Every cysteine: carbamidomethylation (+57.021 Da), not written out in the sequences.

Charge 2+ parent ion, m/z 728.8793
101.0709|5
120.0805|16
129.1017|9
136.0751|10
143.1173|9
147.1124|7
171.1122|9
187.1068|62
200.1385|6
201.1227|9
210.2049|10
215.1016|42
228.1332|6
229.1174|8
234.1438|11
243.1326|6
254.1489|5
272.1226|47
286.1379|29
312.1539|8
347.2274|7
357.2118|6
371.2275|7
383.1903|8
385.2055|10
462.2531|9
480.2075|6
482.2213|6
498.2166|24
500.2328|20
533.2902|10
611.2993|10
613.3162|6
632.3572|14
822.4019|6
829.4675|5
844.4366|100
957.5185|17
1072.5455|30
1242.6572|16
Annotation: 147.1124: y1 | 234.1438: y2 | 347.2274: y3 | 462.2531: y4 | 533.2902: y5 | 632.3572: y6 | 844.4366: y8 | 957.5185: y9 | 1072.5455: y10 | 1242.6572: y12 | 215.1016: b2 | 272.1226: b3 | 385.2055: b4 | 500.2328: b5 | 613.3162: b6 | 129.1017: y1-H2O | 482.2213: b5-H2O | 187.1068: a2 | 357.2118: a4 | 143.1173: internal GL-CO | 171.1122: internal GL | 201.1227: internal IS | 229.1174: internal LD | 286.1379: internal GLD | 312.1539: internal PDV | 383.1903: internal PDVA | 498.2166: internal PDVAD | 611.2993: internal PDVADI
Possible identities:
#1 DVGLDIPDVADISK (confidence 99%)
Formula: C63H105N15O24 | Calculated monoisotopic mass: 1455.7457 Da | Mass error: -1.1 ppm | Bonds covered: 11 of 13 | Precursor neutral mass: 1455.744 Da | Peptide ends: one end was not made by the enzyme | Order taken from the database: D1-V2, P7-D8

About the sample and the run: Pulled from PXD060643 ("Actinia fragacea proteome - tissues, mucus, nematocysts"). Sample organism: Actinia fragacea. Sample details: extract: SDT buffer protein extract, trypsin digest. Proteins were digested with trypsin. MS/MS acquired on Q Exactive HF.